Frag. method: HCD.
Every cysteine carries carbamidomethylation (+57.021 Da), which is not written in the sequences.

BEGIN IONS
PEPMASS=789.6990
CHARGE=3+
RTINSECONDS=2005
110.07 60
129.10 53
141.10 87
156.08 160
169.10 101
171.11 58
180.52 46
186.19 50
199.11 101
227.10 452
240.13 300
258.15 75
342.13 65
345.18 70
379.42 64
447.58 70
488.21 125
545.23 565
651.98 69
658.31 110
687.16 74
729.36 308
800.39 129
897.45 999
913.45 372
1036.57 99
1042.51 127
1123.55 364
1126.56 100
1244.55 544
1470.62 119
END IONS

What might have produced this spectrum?
KESM[+15.9949]GPPGLESDPEPAALGSSSAH (confidence 99%)

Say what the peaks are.
| m/z | ion |
|---|---|
| 110.07 | imm. H |
| 141.10 | internal PA-CO |
| 156.08 | y1 |
| 169.10 | internal PA |
| 199.11 | internal PE-CO |
| 227.10 | internal PE |
| 240.13 | b2-H2O |
| 258.15 | b2 |
| 342.13 | internal DPE |
| 345.18 | b3 |
| 488.21 | y5 |
| 545.23 | y6 |
| 658.31 | y7 |
| 729.36 | y8 |
| 800.39 | y9 |
| 897.45 | y10 |
| 913.45 | b9 |
| 1123.55 | y12 |
| 1244.55 | b12 |

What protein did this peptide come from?
C-type lectin domain family 14 member A (CLEC14A, Q86T13), residues 435 to 458.